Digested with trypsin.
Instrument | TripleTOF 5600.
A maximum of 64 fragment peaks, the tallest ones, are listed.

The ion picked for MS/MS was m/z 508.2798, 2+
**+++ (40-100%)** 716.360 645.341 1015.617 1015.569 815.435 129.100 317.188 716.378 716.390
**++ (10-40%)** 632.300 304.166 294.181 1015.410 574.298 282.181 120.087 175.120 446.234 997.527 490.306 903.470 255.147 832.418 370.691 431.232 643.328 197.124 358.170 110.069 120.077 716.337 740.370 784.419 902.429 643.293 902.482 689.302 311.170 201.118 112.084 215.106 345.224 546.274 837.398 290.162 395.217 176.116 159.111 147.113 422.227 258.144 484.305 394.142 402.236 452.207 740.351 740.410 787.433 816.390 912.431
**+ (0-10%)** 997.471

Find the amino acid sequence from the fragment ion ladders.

The precursor has m/z 508.2798 and charge 2+, which gives a neutral mass of 1014.545 Da.

The y-ion series, read from the C-terminus, with a start of 19.018 (water plus a proton):
y1 175.120: +156.102 = R
y3 317.188: +142.068 = tentatively A + A
y4 446.234: +129.046 = E
y5 574.298: +128.064 = Q
y6 645.341: +71.043 = A
y7 716.360: +71.019 = A
y8 815.435: +99.075 = V
y9 902.482: +87.047 = S
The last y ion falls 113.07 short of MH+, which corresponds to L/I

Combined: LSVAAQE[gap 142.068]R. These steps give only the mass of each gap. Any L could be I.

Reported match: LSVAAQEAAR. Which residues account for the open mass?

Gap 142.068 -> AA (142.074)
The peptide's calculated mass is 1014.546 Da.

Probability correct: 99%
Matched peaks: 175.12 y1+; 317.19 y3+; 446.23 y4+; 574.30 y5+; 645.34 y6+; 716.36 y7+; 815.44 y8+; 902.48 y9+; 282.18 b3-H2O+; 258.14 SVA internal